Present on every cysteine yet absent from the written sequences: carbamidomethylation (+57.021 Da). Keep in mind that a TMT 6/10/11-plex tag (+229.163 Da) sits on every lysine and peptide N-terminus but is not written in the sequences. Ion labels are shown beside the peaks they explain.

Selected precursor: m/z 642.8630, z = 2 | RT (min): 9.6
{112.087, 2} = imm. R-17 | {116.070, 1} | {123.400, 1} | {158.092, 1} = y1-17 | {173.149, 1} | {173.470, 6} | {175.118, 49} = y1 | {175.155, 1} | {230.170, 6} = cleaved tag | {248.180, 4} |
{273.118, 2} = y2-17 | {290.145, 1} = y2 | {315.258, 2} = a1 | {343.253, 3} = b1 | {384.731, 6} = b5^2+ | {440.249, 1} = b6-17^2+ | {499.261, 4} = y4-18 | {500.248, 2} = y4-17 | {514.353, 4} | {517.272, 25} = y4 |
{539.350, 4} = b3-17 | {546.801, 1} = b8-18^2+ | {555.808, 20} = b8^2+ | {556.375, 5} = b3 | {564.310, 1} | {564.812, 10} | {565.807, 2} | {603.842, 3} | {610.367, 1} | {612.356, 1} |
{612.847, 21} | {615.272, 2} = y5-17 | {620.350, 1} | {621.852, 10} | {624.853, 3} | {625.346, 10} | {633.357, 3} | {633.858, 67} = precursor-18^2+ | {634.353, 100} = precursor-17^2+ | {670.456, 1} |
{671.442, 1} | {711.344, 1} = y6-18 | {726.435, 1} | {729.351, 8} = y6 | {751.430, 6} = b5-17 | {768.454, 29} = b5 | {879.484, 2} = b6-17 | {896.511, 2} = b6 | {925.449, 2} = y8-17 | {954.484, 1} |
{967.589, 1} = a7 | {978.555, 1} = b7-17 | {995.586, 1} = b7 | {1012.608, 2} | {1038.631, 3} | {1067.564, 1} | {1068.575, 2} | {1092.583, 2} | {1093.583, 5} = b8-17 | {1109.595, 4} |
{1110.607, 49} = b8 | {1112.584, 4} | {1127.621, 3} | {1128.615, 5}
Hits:
1. LGRPDQVDR (0.99)
Error: -2.7 ppm
Matched intensity: 78%
Protein: Amine oxidase domain-containing protein (CTHT_0057670, G0SCL6)
Stretches of unproven order: G2-R3, P4-D5

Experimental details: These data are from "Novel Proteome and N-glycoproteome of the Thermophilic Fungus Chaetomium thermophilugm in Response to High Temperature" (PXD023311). In terms of species, the sample is from Thermochaetoides thermophila. Experimental condition: strain: CGMCC 3.17990; material: mycelium; medium: CCM medium; time: 3 days growth; temperature: 30, 50 and 55 °C mixed in one TMT set; fraction: 18. Enzymatic digestion was performed using trypsin. Run on Q Exactive Plus, fragmented with HCD.